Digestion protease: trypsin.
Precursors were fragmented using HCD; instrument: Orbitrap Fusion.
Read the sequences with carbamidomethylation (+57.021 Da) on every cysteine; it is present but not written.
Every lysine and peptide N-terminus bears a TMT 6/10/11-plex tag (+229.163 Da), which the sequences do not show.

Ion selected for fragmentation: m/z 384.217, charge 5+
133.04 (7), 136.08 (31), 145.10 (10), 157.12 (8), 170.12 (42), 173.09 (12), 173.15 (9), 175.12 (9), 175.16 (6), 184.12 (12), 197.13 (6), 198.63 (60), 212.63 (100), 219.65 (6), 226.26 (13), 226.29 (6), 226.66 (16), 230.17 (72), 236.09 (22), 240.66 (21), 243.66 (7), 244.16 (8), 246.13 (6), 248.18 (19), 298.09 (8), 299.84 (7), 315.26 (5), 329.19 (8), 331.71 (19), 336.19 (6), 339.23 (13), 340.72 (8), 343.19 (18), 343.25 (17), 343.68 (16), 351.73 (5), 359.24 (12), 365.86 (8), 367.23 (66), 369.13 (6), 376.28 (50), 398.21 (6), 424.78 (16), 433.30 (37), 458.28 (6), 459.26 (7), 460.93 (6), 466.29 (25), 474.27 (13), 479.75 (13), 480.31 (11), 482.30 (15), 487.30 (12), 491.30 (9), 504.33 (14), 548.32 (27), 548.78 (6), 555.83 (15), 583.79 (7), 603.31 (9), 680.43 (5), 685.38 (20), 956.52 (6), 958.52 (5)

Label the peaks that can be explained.
| m/z | ion |
|---|---|
| 376.28 | y1 |
| 433.30 | y2 |
| 548.32 | y3 |
| 685.38 | y4 |
| 343.19 | y4^2+ |
| 479.75 | y6^2+ |
| 365.86 | y7^3+ |
| 583.79 | y8^2+ |
| 367.23 | b1 |
| 184.12 | b1^2+ |
| 466.29 | b2 |
| 680.43 | b4 |
| 340.72 | b4^2+ |
| 331.71 | b4-18^2+ |
| 339.23 | a1 |
| 369.13 | int(AHC) |
| 133.04 | imm. C(cam) |
| 230.17 | tag ion |

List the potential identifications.
HVLTAAHCIHDGK
Chance of being right: 99%

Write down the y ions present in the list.
y1, y2, y3, y4, y6, y7 and y8.

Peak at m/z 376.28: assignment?
The signal at m/z 376.28 corresponds to y1, namely the last residue (K), charge 1+.

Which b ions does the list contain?
b1, b2 and b4.

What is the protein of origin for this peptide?
Serine protease 23 (PRSS23, O95084), residues 169 to 181.